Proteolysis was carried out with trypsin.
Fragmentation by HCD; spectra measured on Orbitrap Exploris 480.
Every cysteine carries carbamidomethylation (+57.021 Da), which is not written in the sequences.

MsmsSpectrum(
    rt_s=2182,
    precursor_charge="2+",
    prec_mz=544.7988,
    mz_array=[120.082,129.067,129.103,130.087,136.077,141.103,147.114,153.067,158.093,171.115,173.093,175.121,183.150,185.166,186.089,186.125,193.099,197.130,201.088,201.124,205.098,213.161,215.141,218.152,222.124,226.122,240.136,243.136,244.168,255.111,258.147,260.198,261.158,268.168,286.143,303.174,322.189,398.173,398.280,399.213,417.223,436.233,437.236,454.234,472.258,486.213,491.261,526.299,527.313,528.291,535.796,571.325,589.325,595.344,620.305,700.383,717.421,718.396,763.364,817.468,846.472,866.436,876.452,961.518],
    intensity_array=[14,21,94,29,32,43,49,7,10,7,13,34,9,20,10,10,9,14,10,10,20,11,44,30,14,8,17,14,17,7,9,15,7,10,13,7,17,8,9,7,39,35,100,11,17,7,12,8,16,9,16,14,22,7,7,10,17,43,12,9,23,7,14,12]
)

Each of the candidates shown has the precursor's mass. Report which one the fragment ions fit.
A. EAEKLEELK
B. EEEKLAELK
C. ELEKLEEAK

The answer is C, ELEKLEEAK. Matching b and y ions: 3 for A, 2 for B and 6 for C.

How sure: 0.99
Identified fragments:
129.103	y1-H2O
130.087	y1-NH3
147.114	y1
201.124	y2-NH3
215.141	a2
218.152	y2
243.136	b2
535.796	precursor-H2O++
589.325	y5
717.421	y6
846.472	y7
Probably mixed in: GAGSVFVSHTK, 2+, precursor 545.29. Ions: b2 129.067, b3 186.089, y4 472.258, y5 571.325, y6 718.396, y7 817.468, y9 961.518